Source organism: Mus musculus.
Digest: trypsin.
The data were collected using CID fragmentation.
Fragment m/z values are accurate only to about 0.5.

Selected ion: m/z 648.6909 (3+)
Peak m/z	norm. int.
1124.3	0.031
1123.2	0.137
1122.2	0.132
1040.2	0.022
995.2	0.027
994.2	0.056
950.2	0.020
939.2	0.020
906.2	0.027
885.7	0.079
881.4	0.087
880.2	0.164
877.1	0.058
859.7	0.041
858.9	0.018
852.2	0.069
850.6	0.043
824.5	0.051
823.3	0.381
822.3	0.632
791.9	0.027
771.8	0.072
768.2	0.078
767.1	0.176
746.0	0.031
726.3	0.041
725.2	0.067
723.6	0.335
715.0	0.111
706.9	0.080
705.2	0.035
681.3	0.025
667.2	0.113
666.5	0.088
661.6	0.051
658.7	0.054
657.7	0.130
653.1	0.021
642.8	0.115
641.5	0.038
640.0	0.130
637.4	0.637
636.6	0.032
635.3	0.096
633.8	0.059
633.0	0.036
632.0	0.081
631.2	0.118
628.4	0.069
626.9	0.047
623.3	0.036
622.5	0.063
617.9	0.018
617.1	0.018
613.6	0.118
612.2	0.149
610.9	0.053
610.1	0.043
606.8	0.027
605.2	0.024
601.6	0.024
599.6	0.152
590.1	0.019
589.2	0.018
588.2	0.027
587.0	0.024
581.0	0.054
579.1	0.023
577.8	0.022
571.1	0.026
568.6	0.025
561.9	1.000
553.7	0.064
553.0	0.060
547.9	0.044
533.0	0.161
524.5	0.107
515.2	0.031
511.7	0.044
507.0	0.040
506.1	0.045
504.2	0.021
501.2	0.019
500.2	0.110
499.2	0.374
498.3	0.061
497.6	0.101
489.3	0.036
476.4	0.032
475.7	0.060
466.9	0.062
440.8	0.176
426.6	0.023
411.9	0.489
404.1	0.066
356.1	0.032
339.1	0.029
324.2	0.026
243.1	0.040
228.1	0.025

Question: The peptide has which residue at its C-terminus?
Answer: R (arginine).

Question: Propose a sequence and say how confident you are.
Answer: (+229.16)-FC(+57.02)TELNQPILPNIR (confidence 99%)

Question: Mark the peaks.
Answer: y4+ (499.2), y5+ (612.2), y6+ (725.2), y7+ (822.3), y7++ (411.9), y8++ (475.7), y9++ (533.0), b4+ (767.1), b5+ (880.2), b6+ (994.2), b6++ (497.6), b7+ (1122.2), b7++ (561.9), b9++ (667.2), b10++ (723.6), b9-H2O++ (657.7), precursor-H2O+++ (642.8), y4+ isotope (500.2), y6+ isotope (726.3), b4+ isotope (768.2), y7+ isotope (823.3), b5+ isotope (881.4), b6+ isotope (995.2)

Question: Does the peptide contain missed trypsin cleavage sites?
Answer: None present.

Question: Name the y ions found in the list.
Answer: y4, y5, y6, y7, y8 and y9.

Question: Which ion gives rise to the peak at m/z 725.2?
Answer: m/z 725.2: y6+, the last 6 residues (ILPNIR), charge 1+.

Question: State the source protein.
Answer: Endonuclease/exonuclease/phosphatase family domain-containing protein 1 (Eepd1, Q3TGW2), residues 311 to 324.